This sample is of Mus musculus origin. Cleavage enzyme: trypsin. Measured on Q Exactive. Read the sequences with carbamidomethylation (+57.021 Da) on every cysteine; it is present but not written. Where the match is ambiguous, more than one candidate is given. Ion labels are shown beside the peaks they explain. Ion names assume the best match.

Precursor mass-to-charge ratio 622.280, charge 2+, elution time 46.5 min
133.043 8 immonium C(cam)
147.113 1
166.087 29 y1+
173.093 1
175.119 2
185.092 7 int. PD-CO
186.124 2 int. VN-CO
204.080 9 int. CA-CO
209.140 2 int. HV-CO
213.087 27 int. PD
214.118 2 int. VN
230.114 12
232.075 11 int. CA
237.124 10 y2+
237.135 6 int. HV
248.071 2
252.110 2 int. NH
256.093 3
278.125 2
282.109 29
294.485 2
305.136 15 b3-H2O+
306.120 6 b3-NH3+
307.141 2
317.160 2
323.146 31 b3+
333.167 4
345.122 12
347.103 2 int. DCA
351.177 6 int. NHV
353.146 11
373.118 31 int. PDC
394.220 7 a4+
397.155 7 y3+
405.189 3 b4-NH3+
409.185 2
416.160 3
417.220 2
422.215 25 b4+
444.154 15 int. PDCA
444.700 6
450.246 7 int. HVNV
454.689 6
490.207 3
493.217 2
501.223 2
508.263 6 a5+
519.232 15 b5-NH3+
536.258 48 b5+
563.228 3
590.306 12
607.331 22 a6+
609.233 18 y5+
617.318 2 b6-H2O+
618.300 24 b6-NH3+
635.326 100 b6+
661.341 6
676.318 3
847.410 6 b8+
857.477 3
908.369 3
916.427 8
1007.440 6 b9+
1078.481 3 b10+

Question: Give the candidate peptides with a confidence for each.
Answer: ANHVNVPDCAF, high

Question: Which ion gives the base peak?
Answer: m/z 635.326: b6+, the first 6 residues (ANHVNV), charge 1+.

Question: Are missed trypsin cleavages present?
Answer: There are none.